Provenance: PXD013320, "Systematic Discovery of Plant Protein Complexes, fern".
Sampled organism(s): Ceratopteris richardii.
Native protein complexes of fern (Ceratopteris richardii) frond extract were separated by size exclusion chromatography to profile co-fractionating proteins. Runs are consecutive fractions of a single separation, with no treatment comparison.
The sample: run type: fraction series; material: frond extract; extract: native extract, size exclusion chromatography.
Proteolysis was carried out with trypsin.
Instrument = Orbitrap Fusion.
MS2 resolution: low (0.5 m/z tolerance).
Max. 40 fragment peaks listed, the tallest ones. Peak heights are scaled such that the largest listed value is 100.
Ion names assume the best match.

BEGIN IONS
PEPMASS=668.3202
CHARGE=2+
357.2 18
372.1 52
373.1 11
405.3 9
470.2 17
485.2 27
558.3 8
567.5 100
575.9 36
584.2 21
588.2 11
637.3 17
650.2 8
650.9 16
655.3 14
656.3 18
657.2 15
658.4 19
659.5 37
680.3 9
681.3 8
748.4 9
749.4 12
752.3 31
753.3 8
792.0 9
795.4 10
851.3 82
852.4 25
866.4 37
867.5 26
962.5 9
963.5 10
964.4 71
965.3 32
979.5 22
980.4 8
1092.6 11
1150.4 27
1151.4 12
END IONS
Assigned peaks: 637.3 -> y7 | 752.3 -> y8 +D | 851.3 -> y9 +V | 964.4 -> y10 +I | 1150.4 -> y11 +W | 575.9 -> y11++ | 372.1 -> b3 +NAW | 485.2 -> b4 +I | 584.2 -> b5 +V | 795.4 -> b8-H2O | 659.5 -> prec-H2O++ | 373.1 -> b3 isotope | 753.3 -> y8 isotope | 852.4 -> y9 isotope | 965.3 -> y10 isotope | 1151.4 -> y11 isotope
Best hit: NAWIVDGGFDGGK 90%
Modified residues: none | Monoisotopic mass: 1334.6255 Da | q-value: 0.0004 | From protein: Rhodanese domain-containing protein (KP509_05G078000, A0A8T2UQ94) | Location: 363-375 | Taxon: Ceratopteris richardii | Precursor neutral mass: 1334.626 Da